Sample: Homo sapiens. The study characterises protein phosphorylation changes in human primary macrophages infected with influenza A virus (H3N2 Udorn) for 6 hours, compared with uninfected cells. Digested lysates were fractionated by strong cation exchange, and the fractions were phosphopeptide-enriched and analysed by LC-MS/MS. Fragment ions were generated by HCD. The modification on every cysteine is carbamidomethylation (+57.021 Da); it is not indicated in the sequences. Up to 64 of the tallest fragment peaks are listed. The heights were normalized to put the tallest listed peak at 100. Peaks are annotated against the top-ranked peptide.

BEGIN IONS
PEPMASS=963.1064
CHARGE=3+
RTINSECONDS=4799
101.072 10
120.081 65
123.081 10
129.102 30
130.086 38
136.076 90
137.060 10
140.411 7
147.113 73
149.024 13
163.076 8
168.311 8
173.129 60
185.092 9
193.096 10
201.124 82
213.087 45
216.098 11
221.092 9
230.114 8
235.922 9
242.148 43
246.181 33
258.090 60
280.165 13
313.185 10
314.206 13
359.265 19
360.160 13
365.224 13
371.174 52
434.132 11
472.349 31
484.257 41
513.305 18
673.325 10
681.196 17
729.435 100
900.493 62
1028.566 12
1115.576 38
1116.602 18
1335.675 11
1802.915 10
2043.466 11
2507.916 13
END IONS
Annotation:
y1	147.113
y2	246.181
y3	359.265
y4	472.349
y6	729.435
y6^2	365.224
y8	900.493
y9	1028.566
y10	1115.576
y12	1335.675
b2	201.124
b3	314.206
b5	513.305
b6	673.325
y1-18	129.102
y1-17	130.086
a2	173.129
int(DP-28)	185.092
int(GY-28)	193.096
int(DP)	213.087
int(SQ)	216.098
int(GY)	221.092
int(LQ)	242.148
int(PC)	258.090
int(LQA)	313.185
int(PCI)	371.174
int(GM[Oxidation]ND)	434.132
int(PCIL)	484.257
imm(Q)	101.072
imm(F)	120.081
imm(Y)	136.076
Plausible peptides:
1. SLLQACSGM[Oxidation]NDPDFGYSQGNPCILVK (0.99)
Modifications: oxidation on M9
Precursor error: -0.4 ppm
Share of listed intensity explained: 87%
Backbone bonds with an ion: 13 of 25
Precursor neutral mass: 2886.297 Da
Order not fixed by the main ion series: S1-L2, Q4-A5, S7-F14, G15-Y16, G19-N20, P21-C22